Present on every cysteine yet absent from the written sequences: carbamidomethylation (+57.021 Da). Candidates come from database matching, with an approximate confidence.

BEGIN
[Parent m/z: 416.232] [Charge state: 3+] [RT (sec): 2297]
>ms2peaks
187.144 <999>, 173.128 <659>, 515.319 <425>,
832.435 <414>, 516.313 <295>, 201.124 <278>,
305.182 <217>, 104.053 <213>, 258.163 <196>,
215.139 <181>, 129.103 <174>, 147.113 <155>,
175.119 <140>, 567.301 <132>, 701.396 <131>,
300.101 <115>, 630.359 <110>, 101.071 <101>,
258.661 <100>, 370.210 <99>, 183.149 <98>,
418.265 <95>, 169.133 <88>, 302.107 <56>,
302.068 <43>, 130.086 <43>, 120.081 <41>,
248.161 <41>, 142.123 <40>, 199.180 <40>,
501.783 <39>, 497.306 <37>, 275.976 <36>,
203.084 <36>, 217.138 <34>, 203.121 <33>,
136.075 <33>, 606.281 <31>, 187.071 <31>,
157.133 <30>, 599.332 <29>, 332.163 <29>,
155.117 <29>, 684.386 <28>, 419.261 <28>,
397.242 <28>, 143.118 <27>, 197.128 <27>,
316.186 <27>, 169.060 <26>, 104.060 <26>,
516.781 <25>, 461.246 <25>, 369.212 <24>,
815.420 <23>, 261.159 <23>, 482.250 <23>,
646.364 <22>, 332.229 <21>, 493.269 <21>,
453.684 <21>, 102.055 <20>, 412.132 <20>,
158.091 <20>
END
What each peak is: 147.11 [y1 +K]; 332.23 [y3 +GK]; 419.26 [y4 +S]; 516.31 [y5 +P]; 258.66 [y5 2+]; 630.36 [y6 +N]; 701.40 [y7 +A]; 832.44 [y8 +M]; 516.78 [y10 2+ +TV]; 215.14 [b2 +TI]; 316.19 [b3 +T]; 129.10 [y1-H2O]; 130.09 [y1-NH3]; 197.13 [b2-H2O]; 397.24 [b4-H2O]; 187.14 [a2]; 173.13 [internal-TV-CO]; 201.12 [internal-TV]; 203.08 [internal-MA]; 332.16 [internal-TVM]; 370.21 [internal-PSGK]; 104.05 [imm M]
Interpretation: TITVMANPSGKK, very strong, 99%
Elemental formula: C53H95N15O17S | Calculated mass: 1245.6751 Da | Protein match: ABC transporter ATP-binding protein (BSQ49_00855, A0A3S6QRM8) | Species: Liquorilactobacillus hordei | Precursor neutral mass: 1245.674 Da | Stretches of unproven order: T1-I2, G10-K11
Likely also present: EGMPIGTK, 2+, precursor 416.71. Ions: 187.07 [b2]; 248.16 [y2]; 305.18 [y3]; 418.27 [y4]; 515.32 [y5]; 646.36 [y6]

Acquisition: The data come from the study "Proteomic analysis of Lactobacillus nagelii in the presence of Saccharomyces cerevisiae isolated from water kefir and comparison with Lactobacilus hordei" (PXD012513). Conditions of this sample: organism: Liquorilactobacillus hordei; strain: TMW 1.1822; material: whole culture cells; treatment: none (single culture); time: 10 hour; medium: water kefir medium. The protease used was trypsin. Setup: Q Exactive HF, HCD.